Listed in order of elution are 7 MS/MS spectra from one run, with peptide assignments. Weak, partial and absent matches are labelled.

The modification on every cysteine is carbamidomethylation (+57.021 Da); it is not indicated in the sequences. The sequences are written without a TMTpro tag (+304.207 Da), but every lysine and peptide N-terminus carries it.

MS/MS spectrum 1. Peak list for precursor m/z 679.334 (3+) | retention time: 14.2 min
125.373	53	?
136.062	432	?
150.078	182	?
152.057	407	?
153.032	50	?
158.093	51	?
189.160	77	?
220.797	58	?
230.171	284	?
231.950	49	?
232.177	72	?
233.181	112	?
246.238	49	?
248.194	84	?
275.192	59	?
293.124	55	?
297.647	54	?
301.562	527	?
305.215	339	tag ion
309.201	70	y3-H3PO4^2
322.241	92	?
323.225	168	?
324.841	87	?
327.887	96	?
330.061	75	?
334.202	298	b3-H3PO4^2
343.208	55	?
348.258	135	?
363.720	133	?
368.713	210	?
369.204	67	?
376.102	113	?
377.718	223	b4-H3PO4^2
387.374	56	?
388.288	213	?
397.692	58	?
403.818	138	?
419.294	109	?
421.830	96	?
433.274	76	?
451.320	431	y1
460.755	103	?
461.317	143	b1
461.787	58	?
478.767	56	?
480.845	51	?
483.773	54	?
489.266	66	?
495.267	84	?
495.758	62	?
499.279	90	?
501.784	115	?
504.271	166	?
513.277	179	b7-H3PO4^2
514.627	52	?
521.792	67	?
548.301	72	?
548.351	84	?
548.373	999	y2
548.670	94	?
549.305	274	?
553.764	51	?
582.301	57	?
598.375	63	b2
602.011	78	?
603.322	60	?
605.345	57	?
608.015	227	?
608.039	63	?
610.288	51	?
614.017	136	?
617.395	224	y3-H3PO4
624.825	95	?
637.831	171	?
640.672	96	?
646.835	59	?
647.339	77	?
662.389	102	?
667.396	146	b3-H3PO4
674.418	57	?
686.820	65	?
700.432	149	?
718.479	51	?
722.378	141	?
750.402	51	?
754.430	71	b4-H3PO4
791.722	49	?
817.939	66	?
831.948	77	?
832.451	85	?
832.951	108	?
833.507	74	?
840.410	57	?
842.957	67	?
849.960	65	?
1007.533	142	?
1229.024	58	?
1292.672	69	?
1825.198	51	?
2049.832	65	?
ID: RHS(+79.97)SPSSPTS(+79.97)PK [60%]; alternatively RHSS(+79.97)PSSPTS(+79.97)PK [20%]; alternatively RHSSPSS(+79.97)PTS(+79.97)PK [15%]
The peaks do not settle the modification site.
Measured neutral mass: 2034.980 Da

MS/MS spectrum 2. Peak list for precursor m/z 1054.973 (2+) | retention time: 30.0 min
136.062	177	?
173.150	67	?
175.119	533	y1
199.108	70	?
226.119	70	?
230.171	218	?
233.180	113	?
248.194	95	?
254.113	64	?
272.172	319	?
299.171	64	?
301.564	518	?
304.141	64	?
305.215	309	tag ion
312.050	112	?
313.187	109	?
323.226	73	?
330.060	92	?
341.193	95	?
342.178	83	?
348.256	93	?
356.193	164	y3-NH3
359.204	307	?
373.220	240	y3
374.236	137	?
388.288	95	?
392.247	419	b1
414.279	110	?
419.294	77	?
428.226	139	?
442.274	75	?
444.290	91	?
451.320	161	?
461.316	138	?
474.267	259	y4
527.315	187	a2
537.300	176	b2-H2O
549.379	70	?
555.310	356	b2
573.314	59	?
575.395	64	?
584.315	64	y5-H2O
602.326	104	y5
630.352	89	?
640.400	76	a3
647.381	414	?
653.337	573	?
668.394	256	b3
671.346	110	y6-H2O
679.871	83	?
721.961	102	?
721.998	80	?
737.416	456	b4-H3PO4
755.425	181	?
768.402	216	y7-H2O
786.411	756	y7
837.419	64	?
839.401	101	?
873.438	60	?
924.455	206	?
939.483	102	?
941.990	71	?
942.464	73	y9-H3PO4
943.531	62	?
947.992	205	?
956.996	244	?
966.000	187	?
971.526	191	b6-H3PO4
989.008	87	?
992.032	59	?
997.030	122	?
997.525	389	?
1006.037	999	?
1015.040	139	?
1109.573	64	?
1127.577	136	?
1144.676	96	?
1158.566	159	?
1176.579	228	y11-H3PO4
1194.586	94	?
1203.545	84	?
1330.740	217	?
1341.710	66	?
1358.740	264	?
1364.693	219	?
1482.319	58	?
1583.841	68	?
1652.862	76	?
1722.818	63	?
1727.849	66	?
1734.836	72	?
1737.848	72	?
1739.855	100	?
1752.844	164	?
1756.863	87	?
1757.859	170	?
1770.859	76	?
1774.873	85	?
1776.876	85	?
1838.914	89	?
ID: SYIS(+79.97)PHSS(+79.97)PSQTPTR [50%]; alternatively SYIS(+79.97)PHS(+79.97)SPSQTPTR [45%]
The peaks do not settle the modification site.
Measured neutral mass: 2107.931 Da

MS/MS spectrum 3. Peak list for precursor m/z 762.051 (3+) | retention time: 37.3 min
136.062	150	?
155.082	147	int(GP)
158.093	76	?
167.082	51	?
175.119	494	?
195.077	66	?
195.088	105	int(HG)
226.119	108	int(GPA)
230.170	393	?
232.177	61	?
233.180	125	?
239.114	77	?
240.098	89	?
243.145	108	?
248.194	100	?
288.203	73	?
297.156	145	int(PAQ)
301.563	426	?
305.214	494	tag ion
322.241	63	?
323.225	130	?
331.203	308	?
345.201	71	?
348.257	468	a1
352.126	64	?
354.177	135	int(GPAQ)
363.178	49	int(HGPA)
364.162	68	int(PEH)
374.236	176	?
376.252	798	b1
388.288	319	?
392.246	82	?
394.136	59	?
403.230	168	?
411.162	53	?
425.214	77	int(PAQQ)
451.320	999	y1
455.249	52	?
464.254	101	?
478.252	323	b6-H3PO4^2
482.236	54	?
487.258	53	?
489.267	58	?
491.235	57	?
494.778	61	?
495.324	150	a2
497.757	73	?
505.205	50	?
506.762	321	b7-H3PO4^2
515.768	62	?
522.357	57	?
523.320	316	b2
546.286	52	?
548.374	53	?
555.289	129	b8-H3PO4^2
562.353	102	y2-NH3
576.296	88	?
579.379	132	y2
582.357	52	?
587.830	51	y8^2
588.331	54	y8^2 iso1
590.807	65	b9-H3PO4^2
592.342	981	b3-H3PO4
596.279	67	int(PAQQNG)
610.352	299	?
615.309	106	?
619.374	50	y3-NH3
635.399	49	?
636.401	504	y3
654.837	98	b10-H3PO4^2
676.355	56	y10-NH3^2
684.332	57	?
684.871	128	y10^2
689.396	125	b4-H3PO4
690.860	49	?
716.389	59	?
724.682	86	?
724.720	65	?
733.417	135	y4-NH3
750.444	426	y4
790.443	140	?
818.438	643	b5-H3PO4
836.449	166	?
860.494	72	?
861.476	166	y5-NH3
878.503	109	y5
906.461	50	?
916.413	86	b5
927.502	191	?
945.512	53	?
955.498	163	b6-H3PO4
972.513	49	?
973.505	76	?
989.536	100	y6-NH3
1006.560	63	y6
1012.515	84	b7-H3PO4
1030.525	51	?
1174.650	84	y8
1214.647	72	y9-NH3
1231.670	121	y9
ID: AFS(+79.97)PEHGPAQQNGQK [99%]
PTMs: phosphorylation on S3 | Measured neutral mass: 2283.131 Da

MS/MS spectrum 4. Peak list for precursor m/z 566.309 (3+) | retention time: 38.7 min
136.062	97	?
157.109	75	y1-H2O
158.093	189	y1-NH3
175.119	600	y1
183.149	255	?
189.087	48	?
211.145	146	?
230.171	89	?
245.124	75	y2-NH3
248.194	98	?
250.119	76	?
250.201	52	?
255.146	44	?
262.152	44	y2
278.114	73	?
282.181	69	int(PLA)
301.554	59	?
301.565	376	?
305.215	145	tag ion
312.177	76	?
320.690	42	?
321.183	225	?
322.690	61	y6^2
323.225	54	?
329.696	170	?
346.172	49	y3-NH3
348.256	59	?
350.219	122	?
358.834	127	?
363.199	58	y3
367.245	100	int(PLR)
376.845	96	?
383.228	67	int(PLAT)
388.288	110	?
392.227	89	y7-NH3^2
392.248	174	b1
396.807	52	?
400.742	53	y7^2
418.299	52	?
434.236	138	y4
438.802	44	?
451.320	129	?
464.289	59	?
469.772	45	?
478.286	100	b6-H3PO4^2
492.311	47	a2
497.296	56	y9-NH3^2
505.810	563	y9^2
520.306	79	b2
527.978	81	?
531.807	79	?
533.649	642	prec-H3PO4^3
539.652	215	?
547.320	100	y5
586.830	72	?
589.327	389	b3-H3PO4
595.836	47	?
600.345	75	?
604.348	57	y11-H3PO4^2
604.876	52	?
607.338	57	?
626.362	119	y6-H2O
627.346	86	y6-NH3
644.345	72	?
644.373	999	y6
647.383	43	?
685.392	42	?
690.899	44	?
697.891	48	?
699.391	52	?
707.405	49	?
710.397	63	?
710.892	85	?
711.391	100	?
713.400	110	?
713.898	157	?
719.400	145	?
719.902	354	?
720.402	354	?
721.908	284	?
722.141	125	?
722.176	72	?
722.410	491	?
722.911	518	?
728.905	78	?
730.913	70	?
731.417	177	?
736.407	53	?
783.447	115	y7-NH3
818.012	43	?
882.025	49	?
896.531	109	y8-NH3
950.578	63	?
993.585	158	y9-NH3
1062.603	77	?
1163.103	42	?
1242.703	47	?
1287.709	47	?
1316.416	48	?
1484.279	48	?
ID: SQS(+79.97)PLRPLATSR [99%]
PTMs: phosphorylation on S3 | Measured neutral mass: 1695.905 Da

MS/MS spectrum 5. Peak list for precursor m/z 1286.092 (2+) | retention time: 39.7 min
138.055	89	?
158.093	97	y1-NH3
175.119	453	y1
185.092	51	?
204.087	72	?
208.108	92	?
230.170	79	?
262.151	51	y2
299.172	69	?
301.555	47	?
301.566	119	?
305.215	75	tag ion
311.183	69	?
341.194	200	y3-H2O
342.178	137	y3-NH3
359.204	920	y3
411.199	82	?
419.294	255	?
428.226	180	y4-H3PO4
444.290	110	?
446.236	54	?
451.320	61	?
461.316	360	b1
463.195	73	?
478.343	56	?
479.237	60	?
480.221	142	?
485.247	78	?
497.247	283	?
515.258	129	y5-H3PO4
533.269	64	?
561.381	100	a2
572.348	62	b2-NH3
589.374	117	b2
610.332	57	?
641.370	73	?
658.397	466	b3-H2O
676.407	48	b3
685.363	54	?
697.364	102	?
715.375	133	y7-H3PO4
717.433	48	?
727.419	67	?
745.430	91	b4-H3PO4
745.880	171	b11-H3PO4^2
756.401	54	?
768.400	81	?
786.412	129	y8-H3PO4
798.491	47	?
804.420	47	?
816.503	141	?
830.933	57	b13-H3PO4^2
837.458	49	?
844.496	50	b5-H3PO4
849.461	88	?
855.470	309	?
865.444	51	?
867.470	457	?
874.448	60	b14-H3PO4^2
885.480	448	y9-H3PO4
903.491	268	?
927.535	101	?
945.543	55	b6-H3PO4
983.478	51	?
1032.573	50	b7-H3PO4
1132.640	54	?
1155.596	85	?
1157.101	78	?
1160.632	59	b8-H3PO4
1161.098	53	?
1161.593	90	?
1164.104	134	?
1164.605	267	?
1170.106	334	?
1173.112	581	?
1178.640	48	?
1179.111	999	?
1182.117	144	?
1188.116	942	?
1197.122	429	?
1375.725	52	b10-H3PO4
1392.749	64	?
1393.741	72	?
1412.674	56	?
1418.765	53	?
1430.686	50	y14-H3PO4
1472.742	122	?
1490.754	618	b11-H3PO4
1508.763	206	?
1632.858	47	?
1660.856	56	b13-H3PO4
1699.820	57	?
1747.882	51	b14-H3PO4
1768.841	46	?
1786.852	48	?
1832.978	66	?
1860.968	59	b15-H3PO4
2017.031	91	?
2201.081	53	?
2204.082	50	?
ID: RQSS(+79.97)VTSQSQDVASLSS(+79.97)PSR [50%]; alternatively RQSSVT(+79.97)SQSQDVASLSS(+79.97)PSR [20%]; alternatively RQS(+79.97)SVTSQSQDVASLSS(+79.97)PSR [10%]; alternatively RQSS(+79.97)VTSQSQDVASLS(+79.97)SPSR [5%]
The peaks do not settle the modification site.
Measured neutral mass: 2570.169 Da

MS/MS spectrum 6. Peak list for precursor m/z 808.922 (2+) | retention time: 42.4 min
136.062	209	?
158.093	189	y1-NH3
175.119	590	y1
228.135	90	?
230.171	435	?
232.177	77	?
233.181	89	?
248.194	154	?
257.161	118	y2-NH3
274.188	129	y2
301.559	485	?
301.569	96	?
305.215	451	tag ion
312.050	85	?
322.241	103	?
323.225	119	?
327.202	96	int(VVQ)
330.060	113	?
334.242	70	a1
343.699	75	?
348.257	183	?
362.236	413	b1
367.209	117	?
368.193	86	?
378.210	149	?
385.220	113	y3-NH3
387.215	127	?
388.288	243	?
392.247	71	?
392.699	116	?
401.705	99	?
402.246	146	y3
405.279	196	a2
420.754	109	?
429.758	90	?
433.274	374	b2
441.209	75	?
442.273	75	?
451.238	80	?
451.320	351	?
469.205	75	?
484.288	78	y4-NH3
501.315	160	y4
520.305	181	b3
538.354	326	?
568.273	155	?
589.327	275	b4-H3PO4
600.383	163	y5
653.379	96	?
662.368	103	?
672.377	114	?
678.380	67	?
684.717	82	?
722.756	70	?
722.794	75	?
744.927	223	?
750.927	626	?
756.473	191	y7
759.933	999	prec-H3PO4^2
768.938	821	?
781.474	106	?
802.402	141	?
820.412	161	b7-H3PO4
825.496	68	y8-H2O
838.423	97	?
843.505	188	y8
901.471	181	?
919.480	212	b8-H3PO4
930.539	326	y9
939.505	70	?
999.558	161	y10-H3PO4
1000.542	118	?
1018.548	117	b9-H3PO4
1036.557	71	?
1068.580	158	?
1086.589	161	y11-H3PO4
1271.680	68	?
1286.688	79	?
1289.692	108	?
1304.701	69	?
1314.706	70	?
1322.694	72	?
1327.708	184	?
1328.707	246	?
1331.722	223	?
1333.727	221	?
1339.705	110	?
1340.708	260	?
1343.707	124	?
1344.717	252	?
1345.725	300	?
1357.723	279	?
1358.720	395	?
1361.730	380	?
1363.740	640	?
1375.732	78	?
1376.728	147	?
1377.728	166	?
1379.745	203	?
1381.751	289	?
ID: GASS(+79.97)SSGVVVQVR [90%]; alternatively GASSS(+79.97)SGVVVQVR [5%]
The peaks do not settle the modification site.
PTMs: phosphorylation on S4 | Measured neutral mass: 1615.829 Da

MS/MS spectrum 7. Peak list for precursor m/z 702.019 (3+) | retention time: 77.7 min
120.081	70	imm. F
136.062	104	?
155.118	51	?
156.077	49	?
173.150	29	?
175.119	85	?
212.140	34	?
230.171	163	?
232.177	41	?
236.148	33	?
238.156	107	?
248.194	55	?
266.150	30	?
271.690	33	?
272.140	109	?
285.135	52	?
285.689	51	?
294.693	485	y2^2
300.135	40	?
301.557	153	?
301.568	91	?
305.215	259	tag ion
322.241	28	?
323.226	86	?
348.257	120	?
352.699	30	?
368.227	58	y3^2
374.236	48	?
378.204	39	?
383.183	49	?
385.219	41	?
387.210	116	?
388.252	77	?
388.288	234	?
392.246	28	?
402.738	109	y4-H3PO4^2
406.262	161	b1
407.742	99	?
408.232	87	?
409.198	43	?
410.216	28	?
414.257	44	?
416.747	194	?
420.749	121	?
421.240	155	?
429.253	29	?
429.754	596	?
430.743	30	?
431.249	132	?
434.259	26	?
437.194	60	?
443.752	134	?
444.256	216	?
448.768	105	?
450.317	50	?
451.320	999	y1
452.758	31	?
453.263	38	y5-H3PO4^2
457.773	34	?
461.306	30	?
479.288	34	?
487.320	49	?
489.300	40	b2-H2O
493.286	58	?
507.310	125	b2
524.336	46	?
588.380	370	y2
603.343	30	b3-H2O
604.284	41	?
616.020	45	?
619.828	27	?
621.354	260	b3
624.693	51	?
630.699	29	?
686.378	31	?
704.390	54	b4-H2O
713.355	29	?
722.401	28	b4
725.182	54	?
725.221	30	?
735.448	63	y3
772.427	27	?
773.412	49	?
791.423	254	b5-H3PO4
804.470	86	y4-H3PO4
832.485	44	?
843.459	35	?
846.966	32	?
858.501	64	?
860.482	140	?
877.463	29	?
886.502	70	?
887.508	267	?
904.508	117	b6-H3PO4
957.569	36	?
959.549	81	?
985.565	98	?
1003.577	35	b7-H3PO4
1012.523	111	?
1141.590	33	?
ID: TTNTS(+79.97)LVTS(+79.97)FHK [85%]; alternatively TTNT(+79.97)SLVTS(+79.97)FHK [10%]
The peaks do not settle the modification site.
PTMs: phosphorylation on S5 and phosphorylation on S9 | Measured neutral mass: 2103.035 Da

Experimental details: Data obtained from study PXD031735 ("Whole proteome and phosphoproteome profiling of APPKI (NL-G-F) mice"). Sample: Mus musculus. Brains lysed, digested, labeled with 16 TMT tags and pooled; basic pH RP fractionation, 95% phosphopeptide enrichment and 5% whole proteome; nano-LC 2.5 h (proteome) or 4 h (phospho) gradient on Q Exactive HF. Recorded for this sample: material: brain. Peptides were produced with trypsin as the protease. These are HCD spectra acquired on Q Exactive HF.